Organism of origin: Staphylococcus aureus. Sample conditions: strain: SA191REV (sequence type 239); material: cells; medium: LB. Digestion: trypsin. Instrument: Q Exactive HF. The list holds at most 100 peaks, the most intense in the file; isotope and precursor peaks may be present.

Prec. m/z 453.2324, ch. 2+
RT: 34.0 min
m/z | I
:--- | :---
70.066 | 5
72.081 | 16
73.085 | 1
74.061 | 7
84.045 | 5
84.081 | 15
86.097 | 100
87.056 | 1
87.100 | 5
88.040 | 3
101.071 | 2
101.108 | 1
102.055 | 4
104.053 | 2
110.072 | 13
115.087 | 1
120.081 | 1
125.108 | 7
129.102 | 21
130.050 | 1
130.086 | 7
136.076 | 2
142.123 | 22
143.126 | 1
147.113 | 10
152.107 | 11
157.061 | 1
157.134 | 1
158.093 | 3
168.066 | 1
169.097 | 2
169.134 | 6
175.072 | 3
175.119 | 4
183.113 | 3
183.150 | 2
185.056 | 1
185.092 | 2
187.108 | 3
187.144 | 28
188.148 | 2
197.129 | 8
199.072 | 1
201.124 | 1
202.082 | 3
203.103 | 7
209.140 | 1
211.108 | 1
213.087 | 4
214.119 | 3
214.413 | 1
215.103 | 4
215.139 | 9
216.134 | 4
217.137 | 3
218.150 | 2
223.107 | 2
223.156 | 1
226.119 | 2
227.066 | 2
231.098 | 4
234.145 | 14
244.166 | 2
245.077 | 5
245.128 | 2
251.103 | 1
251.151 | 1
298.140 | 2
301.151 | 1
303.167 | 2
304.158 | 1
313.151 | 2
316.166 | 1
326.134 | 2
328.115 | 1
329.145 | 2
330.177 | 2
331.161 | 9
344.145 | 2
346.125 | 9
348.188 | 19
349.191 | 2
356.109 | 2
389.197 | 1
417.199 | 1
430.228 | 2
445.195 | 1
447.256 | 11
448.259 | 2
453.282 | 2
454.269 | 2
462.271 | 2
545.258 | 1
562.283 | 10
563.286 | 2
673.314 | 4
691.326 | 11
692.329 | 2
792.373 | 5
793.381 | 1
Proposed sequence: LTEDVNSK
Confidence: 0.50
Runners-up: ITEDVNSK 0.50
Precursor neutral mass: 904.450 Da
Assignments under the best match: 147.113 -> y(1)+, 234.145 -> y(2)+, 348.188 -> y(3)+, 447.256 -> y(4)+, 562.283 -> y(5)+, 691.326 -> y(6)+, 792.373 -> y(7)+, 215.139 -> b(2)+, 129.102 -> y(1)-H2O+, 130.086 -> y(1)-NH3+, 216.134 -> y(2)-H2O+, 330.177 -> y(3)-H2O+, 331.161 -> y(3)-NH3+, 430.228 -> y(4)-NH3+, 545.258 -> y(5)-NH3+, 673.314 -> y(6)-H2O+, 197.129 -> b(2)-H2O+, 187.144 -> a(2)+, 187.108 -> int. DV-CO, 202.082 -> int. NS, 203.103 -> int. TE-CO, 213.087 -> int. TE-H2O, 214.119 -> int. VN, 215.103 -> int. DV, 227.066 -> int. ED-H2O, 231.098 -> int. TE, 245.077 -> int. ED, 301.151 -> int. VNS, 326.134 -> int. EDV-H2O, 328.115 -> int. TED-H2O, 329.145 -> int. DVN, 344.145 -> int. EDV, 346.125 -> int. TED, 445.195 -> int. TEDV, 72.081 -> immonium V, 74.061 -> immonium T, 84.045 -> immonium E-H2O, 84.081 -> immonium K-NH3, 86.097 -> immonium L/I, 87.056 -> immonium N, 88.040 -> immonium D, 101.108 -> immonium K, 102.055 -> immonium E, 73.085 -> immonium V isotope, 87.100 -> immonium L/I isotope, 188.148 -> a(2)+ isotope, 349.191 -> y(3)+ isotope, 448.259 -> y(4)+ isotope, 563.286 -> y(5)+ isotope, 692.329 -> y(6)+ isotope, 793.381 -> y(7)+ isotope